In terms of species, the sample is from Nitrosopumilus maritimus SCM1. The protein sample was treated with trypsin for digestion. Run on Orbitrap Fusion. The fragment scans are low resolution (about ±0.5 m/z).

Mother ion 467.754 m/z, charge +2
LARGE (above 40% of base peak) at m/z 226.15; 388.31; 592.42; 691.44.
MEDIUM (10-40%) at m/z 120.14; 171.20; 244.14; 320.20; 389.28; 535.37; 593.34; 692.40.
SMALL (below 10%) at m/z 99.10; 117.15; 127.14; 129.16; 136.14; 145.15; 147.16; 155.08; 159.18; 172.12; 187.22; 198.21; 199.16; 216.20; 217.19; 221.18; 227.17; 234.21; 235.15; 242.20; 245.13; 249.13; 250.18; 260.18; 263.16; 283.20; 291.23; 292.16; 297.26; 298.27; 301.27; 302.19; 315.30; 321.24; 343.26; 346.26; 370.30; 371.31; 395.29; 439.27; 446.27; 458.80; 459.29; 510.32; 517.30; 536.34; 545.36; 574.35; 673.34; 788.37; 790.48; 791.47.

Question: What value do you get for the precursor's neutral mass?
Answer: Evaluating 2 × (m/z − 1.00728) gives 933.493 Da.

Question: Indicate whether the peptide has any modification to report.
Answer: No, none.

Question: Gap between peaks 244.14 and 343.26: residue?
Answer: The residue matching the gap of 99.12 is valine (V), residue mass 99.07.

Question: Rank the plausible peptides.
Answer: GSVVGFPGSK [very strong]

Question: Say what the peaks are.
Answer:
117.15,a2
120.14,immonium F
127.14,b2-H2O
129.16,y1-H2O
145.15,b2
147.16,y1
226.15,b3-H2O
234.21,y2
244.14,b3
291.23,y3
315.30,a4
343.26,b4
346.26,y7(2+)
370.30,y4-H2O
388.31,y4
389.28,y4+i
439.27,y9(2+)
517.30,y5-H2O
535.37,y5
536.34,y5+i
574.35,y6-H2O
592.42,y6
593.34,y6+i
673.34,y7-H2O or a8
691.44,y7
692.40,y7+i
788.37,b9
790.48,y8
791.47,y8+i